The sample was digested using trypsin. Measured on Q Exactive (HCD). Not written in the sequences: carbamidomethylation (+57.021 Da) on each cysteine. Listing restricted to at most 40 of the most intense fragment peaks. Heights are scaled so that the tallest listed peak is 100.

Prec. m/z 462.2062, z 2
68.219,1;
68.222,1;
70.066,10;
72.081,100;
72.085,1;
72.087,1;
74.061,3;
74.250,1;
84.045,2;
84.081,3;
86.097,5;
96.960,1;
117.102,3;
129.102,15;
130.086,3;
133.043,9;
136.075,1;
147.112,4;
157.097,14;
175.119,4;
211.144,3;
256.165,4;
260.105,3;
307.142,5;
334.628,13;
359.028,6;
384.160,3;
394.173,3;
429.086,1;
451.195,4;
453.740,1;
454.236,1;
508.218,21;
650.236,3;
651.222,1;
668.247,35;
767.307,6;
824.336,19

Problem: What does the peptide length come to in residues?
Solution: Peptide length = 9 residues.

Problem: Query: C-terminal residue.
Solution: Lysine, i.e. K.

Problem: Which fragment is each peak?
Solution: y1 +K 147.112, y2 +C 307.142, y3 +S 394.173, y4 +G 451.195, y5 +G 508.218, y6 +C 668.247, y6++ 334.628, y7 +V 767.307, y7++ 384.160, y8 +G 824.336, b2 +VG 157.097, b3 +V 256.165, y1-NH3 130.086, y6-H2O 650.236, y6-NH3 651.222, a2 129.102, int(VC) 260.105, immonium V 72.081, immonium K-NH3 84.081, immonium C(cam) 133.043

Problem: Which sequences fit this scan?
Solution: VGVCGGSCK (prob. 0.99)

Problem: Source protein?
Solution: Keratin, type II cuticular Hb6 (KRT86, O43790), residues 476 to 484.

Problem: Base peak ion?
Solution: That's immonium V at m/z 72.081, in other words the immonium ion of valine.

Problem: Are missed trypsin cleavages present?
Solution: It has none.